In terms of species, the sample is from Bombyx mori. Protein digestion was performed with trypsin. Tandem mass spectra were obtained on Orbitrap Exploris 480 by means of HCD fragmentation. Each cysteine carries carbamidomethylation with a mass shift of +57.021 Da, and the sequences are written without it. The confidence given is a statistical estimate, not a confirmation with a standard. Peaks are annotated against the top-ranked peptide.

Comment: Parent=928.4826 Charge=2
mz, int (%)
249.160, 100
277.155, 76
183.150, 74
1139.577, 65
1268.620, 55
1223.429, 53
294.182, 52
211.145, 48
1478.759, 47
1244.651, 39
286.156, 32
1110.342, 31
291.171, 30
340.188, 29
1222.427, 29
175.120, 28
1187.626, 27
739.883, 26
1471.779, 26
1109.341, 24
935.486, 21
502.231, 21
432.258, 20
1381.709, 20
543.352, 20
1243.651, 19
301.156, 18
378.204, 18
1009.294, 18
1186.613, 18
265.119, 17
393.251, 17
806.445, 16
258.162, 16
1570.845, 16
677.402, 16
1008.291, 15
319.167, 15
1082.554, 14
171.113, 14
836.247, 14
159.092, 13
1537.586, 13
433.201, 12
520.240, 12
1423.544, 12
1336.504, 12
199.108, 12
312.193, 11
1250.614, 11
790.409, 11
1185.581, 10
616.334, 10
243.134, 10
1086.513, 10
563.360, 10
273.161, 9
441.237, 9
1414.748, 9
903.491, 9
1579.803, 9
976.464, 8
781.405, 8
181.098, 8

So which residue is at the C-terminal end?
Lysine, written K.

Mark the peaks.
m/z 294.182: y2 +FK
m/z 393.251: y3 +V
m/z 563.360: y5 +GL
m/z 677.402: y6 +N
m/z 806.445: y7 +E
m/z 935.486: y8 +E
m/z 1082.554: y9 +F
m/z 1139.577: y10 +G
m/z 1268.620: y11 +E
m/z 1381.709: y12 +L
m/z 1478.759: y13 +P
m/z 739.883: y13(2+)
m/z 1579.803: y14 +T
m/z 790.409: y14(2+)
m/z 277.155: b2 +LY
m/z 378.204: b3 +T
m/z 1250.614: y11-H2O
m/z 781.405: y14-H2O(2+)
m/z 249.160: a2
m/z 312.193: internal TPL
m/z 340.188: internal PLE
m/z 441.237: internal TPLE

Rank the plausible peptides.
LYTPLEGFEENGLVFK (99%)

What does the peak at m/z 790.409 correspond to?
The peak at m/z 790.409 is assigned to y14(2+), which represents the last 14 residues (TPLEGFEENGLVFK), charge 2+.